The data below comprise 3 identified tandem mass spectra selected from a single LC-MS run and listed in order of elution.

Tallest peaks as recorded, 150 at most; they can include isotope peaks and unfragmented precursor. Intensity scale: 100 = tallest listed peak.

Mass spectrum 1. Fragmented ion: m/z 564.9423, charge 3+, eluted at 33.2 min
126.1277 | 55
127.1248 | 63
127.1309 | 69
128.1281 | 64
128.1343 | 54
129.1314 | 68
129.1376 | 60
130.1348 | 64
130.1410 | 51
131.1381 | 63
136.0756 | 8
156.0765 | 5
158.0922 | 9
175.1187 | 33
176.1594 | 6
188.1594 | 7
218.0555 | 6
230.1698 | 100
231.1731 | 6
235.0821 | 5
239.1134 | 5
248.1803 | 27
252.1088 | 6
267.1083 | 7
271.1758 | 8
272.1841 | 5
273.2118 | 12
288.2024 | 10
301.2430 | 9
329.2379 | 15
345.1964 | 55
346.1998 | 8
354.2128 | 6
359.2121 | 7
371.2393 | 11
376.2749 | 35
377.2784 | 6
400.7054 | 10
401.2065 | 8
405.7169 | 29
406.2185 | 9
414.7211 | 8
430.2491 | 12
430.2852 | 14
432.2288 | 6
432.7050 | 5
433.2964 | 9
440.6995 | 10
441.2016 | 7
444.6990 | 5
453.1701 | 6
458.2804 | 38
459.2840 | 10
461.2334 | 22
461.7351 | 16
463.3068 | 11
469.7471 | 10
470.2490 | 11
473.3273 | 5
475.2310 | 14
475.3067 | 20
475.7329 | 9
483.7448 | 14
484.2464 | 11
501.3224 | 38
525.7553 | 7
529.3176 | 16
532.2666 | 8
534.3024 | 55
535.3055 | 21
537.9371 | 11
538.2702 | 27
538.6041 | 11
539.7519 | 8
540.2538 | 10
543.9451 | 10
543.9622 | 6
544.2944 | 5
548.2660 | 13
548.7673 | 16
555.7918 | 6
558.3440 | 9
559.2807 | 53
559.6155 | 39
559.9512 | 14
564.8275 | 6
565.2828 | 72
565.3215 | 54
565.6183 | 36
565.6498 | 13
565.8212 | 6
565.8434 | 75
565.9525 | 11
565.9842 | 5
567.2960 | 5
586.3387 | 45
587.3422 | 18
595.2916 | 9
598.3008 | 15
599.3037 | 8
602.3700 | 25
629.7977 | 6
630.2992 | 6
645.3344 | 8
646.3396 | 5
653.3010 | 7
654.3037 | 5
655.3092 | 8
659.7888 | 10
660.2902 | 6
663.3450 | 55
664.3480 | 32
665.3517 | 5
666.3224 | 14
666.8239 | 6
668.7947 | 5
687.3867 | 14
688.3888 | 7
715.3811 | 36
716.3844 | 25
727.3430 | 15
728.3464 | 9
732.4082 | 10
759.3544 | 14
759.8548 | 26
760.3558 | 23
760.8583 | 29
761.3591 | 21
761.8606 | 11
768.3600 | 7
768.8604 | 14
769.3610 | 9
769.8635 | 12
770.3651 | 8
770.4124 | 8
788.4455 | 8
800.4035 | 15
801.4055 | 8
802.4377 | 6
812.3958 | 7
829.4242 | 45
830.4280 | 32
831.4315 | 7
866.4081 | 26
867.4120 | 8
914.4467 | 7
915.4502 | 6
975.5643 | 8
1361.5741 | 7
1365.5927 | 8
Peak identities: y1 = 175.1187 | y2 = 288.2024 | y4 = 598.3008 | y5 = 727.3430 | y6++ = 432.7050 | b1 = 345.1964 | b2 = 458.2804 | b3 = 586.3387 | b4 = 715.3811 | b5 = 829.4242 | b6++ = 483.7448 | b7++ = 548.2660 | b8++ = 629.7977 | b10++ = 759.8548 | y1-NH3 = 158.0922 | y2-NH3 = 271.1758 | y3-CH4SO = 371.2393 | y4-CH4SO = 534.3024 | y5-CH4SO = 663.3450 | y6-CH4SO = 800.4035 | y6-CH4SO++ = 400.7054 | y7-CH4SO = 914.4467 | b5-NH3 = 812.3958 | b6-NH3++ = 475.2310 | b7-NH3++ = 539.7519 | a2 = 430.2852 | a3 = 558.3440 | a4 = 687.3867 | imm Y = 136.0756 | whole tag = 230.1698 | reporter ion = 126.1277 | reporter ion = 127.1248 | reporter ion = 127.1309 | reporter ion = 128.1281 | reporter ion = 128.1343 | reporter ion = 129.1314 | reporter ion = 129.1376 | reporter ion = 130.1348 | reporter ion = 130.1410 | reporter ion = 131.1381 | whole tag 13C = 231.1731 | b1 13C = 346.1998 | y6-CH4SO++ 13C = 401.2065 | b2 13C = 459.2840 | b6-NH3++ 13C = 475.7329 | b6++ 13C = 484.2464 | y4-CH4SO 13C = 535.3055 | b7-NH3++ 13C = 540.2538 | b7++ 13C = 548.7673 | b3 13C = 587.3422 | y4 13C = 599.3037 | b8++ 13C = 630.2992 | y5-CH4SO 13C = 664.3480 | y5-CH4SO 13C2 = 665.3517 | a4 13C = 688.3888 | b4 13C = 716.3844 | y5 13C = 728.3464 | b10++ 13C = 760.3558 | b10++ 13C2 = 760.8583 | b10++ 13C3 = 761.3591 | y6-CH4SO 13C = 801.4055 | b5 13C = 830.4280 | b5 13C2 = 831.4315 | y7-CH4SO 13C = 915.4502
Putative peptide: (tmt)-DLQENHEYM(ox)IR (prob. 0.99)
Calculated mass: 1691.8140 Da
Explained intensity: 58%
Cleavages seen: 10 of 10

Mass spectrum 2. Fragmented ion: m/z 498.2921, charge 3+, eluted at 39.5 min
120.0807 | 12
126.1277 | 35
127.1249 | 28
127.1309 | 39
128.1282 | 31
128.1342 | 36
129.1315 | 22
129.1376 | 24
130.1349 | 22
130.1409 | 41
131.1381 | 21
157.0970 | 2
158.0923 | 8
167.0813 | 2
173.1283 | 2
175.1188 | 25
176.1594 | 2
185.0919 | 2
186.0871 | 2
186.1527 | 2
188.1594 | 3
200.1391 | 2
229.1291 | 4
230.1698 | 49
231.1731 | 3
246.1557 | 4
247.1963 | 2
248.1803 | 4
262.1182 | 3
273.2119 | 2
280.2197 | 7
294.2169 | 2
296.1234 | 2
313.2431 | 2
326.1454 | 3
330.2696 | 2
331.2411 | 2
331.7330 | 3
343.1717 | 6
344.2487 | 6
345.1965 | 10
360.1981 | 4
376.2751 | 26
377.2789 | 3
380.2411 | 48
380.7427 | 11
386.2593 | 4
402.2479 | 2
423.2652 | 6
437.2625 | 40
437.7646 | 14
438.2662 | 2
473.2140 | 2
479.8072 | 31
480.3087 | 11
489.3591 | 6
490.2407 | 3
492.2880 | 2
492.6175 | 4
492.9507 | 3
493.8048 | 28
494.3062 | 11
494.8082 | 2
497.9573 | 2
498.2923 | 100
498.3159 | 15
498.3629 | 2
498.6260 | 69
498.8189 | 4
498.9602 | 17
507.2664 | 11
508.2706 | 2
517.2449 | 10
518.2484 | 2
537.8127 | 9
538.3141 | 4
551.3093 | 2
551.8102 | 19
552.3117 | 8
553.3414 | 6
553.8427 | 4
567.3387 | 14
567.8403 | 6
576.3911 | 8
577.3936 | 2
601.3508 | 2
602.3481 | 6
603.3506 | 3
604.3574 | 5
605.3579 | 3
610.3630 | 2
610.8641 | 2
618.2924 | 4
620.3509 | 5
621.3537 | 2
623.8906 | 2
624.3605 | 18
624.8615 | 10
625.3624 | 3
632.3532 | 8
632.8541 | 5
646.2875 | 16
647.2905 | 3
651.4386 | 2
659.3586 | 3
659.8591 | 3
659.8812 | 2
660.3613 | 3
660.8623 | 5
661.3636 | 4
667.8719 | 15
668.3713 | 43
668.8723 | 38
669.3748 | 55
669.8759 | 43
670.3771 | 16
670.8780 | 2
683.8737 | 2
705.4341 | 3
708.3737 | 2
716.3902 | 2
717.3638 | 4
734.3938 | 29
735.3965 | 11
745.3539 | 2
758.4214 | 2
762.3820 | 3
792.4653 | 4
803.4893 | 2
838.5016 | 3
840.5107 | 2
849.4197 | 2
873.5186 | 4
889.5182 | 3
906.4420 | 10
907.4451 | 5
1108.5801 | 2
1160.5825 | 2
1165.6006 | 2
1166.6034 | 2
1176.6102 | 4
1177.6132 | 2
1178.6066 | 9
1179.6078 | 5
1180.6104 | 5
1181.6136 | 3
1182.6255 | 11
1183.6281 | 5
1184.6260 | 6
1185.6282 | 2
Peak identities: y1 = 175.1188 | y2 = 246.1557 | y3 = 360.1981 | y4 = 507.2664 | y5 = 620.3509 | y6 = 734.3938 | y7 = 849.4197 | y8 = 906.4420 | b1++ = 294.2169 | b3++ = 380.2411 | b4 = 873.5186 | b4++ = 437.2625 | b5++ = 493.8048 | b6++ = 567.3387 | b7++ = 624.3605 | b8++ = 659.8812 | y1-NH3 = 158.0923 | y2-NH3 = 229.1291 | y3-NH3 = 343.1717 | y4-NH3 = 490.2407 | y6-NH3 = 717.3638 | precursor-H2O+++ = 492.2880 | precursor-NH3+++ = 492.6175 | precursor+++ = 498.2923 | imm F = 120.0807 | whole tag = 230.1698 | reporter ion = 126.1277 | reporter ion = 127.1249 | reporter ion = 127.1309 | reporter ion = 128.1282 | reporter ion = 128.1342 | reporter ion = 129.1315 | reporter ion = 129.1376 | reporter ion = 130.1349 | reporter ion = 130.1409 | reporter ion = 131.1381 | whole tag 13C = 231.1731 | b3++ 13C = 380.7427 | b4++ 13C = 437.7646 | b4++ 13C2 = 438.2662 | precursor-NH3+++ 13C = 492.9507 | b5++ 13C = 494.3062 | b5++ 13C2 = 494.8082 | precursor+++ 13C = 498.6260 | precursor+++ 13C2 = 498.9602 | y4 13C = 508.2706 | b6++ 13C = 567.8403 | y5 13C = 621.3537 | b7++ 13C = 624.8615 | b7++ 13C2 = 625.3624 | y6 13C = 735.3965 | y8 13C = 907.4451
Putative peptide: (tmt)-K(tmt)GDNIFNAR (prob. 0.99)
Calculated mass: 1491.8564 Da
Explained intensity: 59%
Cleavages seen: 8 of 8

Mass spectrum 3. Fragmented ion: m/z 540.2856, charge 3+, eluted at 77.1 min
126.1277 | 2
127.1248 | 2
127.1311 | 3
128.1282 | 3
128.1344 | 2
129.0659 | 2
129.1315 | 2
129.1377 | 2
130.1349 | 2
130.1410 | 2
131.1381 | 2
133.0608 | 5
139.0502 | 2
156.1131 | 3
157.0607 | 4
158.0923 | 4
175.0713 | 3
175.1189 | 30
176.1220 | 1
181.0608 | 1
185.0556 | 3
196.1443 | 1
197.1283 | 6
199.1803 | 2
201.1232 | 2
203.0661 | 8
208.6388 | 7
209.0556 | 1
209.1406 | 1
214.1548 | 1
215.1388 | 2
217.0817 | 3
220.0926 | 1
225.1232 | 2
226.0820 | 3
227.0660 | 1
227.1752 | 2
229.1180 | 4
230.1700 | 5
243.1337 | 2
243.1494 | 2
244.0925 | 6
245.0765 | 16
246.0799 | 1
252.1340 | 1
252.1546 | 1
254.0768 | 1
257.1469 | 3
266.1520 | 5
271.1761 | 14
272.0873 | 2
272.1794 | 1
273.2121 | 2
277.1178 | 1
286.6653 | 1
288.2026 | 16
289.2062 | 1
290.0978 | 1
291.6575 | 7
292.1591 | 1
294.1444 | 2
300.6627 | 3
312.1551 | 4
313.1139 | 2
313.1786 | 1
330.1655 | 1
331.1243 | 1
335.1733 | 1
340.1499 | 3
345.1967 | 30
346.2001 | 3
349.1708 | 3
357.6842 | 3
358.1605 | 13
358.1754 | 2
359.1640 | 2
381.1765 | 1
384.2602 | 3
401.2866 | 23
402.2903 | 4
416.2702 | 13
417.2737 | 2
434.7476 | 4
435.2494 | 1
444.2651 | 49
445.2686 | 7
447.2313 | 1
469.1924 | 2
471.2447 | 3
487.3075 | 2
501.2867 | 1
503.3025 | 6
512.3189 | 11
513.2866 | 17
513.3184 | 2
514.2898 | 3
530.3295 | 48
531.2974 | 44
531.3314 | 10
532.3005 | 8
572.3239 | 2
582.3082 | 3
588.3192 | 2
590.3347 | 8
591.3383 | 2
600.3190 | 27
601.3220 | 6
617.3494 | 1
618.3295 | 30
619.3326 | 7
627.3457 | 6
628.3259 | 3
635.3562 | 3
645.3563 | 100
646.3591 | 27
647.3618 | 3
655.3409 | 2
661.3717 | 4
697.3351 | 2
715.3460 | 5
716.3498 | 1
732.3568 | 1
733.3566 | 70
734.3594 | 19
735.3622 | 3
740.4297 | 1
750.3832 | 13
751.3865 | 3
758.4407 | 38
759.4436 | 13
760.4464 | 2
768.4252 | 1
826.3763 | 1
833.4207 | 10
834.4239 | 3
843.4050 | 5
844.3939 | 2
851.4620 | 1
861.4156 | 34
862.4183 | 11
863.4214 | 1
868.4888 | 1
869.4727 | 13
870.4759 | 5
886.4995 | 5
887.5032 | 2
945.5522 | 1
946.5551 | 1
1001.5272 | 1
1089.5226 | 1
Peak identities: y1 = 175.1189 | y2 = 288.2026 | y3 = 401.2866 | y4 = 530.3295 | y5 = 645.3563 | y6 = 758.4407 | y7 = 886.4995 | y8 = 1001.5272 | b1 = 345.1967 | b2 = 444.2651 | b3 = 531.2974 | b4 = 618.3295 | b5 = 733.3566 | b6 = 861.4156 | b8 = 1089.5226 | y1-NH3 = 158.0923 | y2-NH3 = 271.1761 | y3-NH3 = 384.2602 | y4-H2O = 512.3189 | y5-H2O = 627.3457 | y5-NH3 = 628.3259 | y6-H2O = 740.4297 | y7-H2O = 868.4888 | y7-NH3 = 869.4727 | y7-H2O++ = 434.7476 | b3-H2O = 513.2866 | b4-H2O = 600.3190 | b5-H2O = 715.3460 | b6-H2O = 843.4050 | b6-NH3 = 844.3939 | a2 = 416.2702 | a3 = 503.3025 | a4 = 590.3347 | a6 = 833.4207 | SS-H2O internal = 157.0607 | SS internal = 175.0713 | SD-H2O internal = 185.0556 | IL-CO internal = 199.1803 | LD-CO internal = 201.1232 | SD internal = 203.0661 | EI-CO internal = 215.1388 | DE-CO internal = 217.0817 | EI-H2O internal = 225.1232 | DE-H2O internal = 227.0660 | IL internal = 227.1752 | LD internal = 229.1180 | EI internal = 243.1337 | DQ internal = 244.0925 | DE internal = 245.0765 | SSD-H2O internal = 272.0873 | SSD internal = 290.0978 | SDQ-H2O internal = 313.1139 | SDQ internal = 331.1243 | LDE-H2O internal = 340.1499 | LDE internal = 358.1605 | LDEI internal = 471.2447 | whole tag = 230.1700 | reporter ion = 126.1277 | reporter ion = 127.1248 | reporter ion = 127.1311 | reporter ion = 128.1282 | reporter ion = 128.1344 | reporter ion = 129.1315 | reporter ion = 129.1377 | reporter ion = 130.1349 | reporter ion = 130.1410 | reporter ion = 131.1381 | y1 13C = 176.1220 | DE internal 13C = 246.0799 | y2-NH3 13C = 272.1794 | y2 13C = 289.2062 | b1 13C = 346.2001 | LDE internal 13C = 359.1640 | y3 13C = 402.2903 | a2 13C = 417.2737 | y7-H2O++ 13C = 435.2494 | b2 13C = 445.2686 | y4-H2O 13C = 513.3184 | b3-H2O 13C = 514.2898 | y4 13C = 531.3314 | b3 13C = 532.3005 | a4 13C = 591.3383 | b4-H2O 13C = 601.3220 | b4 13C = 619.3326 | y5 13C = 646.3591 | y5 13C2 = 647.3618 | b5-H2O 13C = 716.3498 | b5 13C = 734.3594 | b5 13C2 = 735.3622 | y6 13C = 759.4436 | y6 13C2 = 760.4464 | a6 13C = 834.4239 | b6 13C = 862.4183 | b6 13C2 = 863.4214 | y7-NH3 13C = 870.4759 | y7 13C = 887.5032
Putative peptide: (tmt)-DVSSDQLDEILR (prob. 0.99)
Calculated mass: 1617.8413 Da
Explained intensity: 88%
Cleavages seen: 11 of 11

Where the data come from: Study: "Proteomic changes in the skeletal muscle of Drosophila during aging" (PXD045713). Source species: Drosophila melanogaster. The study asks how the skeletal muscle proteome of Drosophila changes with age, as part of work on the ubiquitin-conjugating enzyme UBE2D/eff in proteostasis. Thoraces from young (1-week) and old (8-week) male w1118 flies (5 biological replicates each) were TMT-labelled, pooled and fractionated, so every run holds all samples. Digested with trypsin. Fragmentation: HCD; instrument: Orbitrap Fusion.